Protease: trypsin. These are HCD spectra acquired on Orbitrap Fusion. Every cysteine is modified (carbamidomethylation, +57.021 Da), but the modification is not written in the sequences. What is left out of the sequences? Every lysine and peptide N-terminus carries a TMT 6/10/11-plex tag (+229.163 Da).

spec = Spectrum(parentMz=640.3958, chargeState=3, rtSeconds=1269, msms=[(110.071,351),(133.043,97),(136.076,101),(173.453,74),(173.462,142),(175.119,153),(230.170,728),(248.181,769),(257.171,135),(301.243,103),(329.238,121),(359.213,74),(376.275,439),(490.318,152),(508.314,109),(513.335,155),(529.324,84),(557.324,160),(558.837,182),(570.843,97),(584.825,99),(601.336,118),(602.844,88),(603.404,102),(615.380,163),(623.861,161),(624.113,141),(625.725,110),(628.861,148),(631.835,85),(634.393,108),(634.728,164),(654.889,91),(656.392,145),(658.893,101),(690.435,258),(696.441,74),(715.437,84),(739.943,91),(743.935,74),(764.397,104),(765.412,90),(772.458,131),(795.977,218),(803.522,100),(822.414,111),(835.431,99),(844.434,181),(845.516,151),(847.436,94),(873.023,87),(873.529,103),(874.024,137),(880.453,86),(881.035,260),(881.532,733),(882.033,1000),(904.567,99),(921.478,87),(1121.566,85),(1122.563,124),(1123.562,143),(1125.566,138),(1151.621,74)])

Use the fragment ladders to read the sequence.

Neutral mass 1918.166 Da (precursor m/z 640.3958, 3+).

y series (read from the C-terminus; start 19.018, water plus a proton):
y1 376.275: +357.257 = K(+229.16)
y2 490.318: +114.043 = N
y3 603.404: +113.086 = L/I
y4 690.435: +87.031 = S
y5 803.522: +113.087 = L/I
y6 904.567: +101.045 = T
What remains between the final y ion and the whole peptide (MH+)? 1014.61 = residues left unassigned

b-ion series, N-terminus onward, starting at 1.007 (a proton):
b1 329.238: +328.231 = V with the terminal +229.16
b3 529.324: +200.086 = a gap consistent with A + E

Joining the ladders at b 529.324 and y 904.567: 486.29 = a gap consistent with E + K(+229.16)

These steps get as far as V<200.086><486.29>TLSLNK, leaving the gaps open. Read L as L or I.

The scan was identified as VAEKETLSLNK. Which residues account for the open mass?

200.086: AE, 200.080 by calculation
486.29: K(tmt)E, 486.300 by calculation
Whole peptide: calculated 1918.171 Da, measured 1918.166.

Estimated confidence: 0.99
Peak annotations: 230.170 cleaved tag | 376.275 y(1) | 690.435 y(4) | 795.977 y(10)²⁺ | 558.837 b(6)²⁺ | 634.728 parent-NH3³⁺ | 615.380 b(7)²⁺ | 490.318 y(2) | 772.458 b(10)²⁺ | 329.238 b(1) | 508.314 b(5)²⁺ | 634.393 parent-H2O³⁺ | 301.243 a(1) | 603.404 y(3) | 658.893 b(8)²⁺ | 803.522 y(5) | 904.567 y(6) | 715.437 b(9)²⁺ | 529.324 b(3)